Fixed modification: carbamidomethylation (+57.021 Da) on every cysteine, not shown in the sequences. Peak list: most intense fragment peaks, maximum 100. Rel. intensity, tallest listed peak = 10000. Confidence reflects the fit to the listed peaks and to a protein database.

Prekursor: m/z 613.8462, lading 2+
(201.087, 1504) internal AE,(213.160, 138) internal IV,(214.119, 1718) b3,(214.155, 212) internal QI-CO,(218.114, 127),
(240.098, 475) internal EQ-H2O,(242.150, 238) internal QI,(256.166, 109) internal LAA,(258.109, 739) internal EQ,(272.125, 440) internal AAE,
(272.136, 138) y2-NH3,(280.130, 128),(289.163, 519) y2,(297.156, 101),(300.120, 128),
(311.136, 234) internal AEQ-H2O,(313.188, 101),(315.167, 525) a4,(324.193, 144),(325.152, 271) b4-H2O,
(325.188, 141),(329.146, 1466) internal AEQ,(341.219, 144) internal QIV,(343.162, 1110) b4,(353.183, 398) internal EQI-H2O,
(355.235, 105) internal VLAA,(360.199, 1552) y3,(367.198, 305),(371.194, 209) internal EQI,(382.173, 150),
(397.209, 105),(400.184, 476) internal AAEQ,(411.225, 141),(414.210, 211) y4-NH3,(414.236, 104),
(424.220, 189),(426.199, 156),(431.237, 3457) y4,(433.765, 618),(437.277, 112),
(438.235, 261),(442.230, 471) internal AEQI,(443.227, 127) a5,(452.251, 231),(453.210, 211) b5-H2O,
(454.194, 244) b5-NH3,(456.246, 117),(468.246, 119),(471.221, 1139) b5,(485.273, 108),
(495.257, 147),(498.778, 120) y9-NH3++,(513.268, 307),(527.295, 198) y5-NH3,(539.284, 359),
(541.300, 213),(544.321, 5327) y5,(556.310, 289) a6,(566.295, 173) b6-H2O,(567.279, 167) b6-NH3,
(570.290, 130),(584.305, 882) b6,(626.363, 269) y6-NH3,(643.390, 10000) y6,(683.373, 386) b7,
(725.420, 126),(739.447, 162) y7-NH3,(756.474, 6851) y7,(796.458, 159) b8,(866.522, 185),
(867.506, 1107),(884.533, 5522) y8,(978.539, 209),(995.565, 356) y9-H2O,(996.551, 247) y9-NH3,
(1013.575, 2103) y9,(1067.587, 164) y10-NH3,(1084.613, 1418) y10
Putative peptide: AAAEQIVLAANR
Assignment confidence: 99%
PTMs: none
Formula: C52H91N17O17
Monoisotopic mass: 1225.6779 Da
Precursor error: -0.0 ppm
Bond coverage: 9 of 11
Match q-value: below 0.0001
Protein: Sterol-4-alpha-carboxylate 3-dehydrogenase ERG26, decarboxylating (CTHT_0009530, G0S0C5)
Organism: Chaetomium thermophilum
Order not fixed by the main ion series: N11-R12

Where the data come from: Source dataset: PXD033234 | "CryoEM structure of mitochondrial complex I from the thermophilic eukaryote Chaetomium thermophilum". Biological source: Thermochaetoides thermophila. Purified complex I reduced with TCEP, alkylated with IAA, digested on S-Trap, C18 desalted; nanoLC on 50 cm C18 column, 45 min gradient, Orbitrap Fusion Lumos data-dependent HCD. Sample conditions: material: purified mitochondrial complex I. Protease used: trypsin. For these measurements the instrument was Orbitrap Fusion Lumos and fragmentation was done by HCD.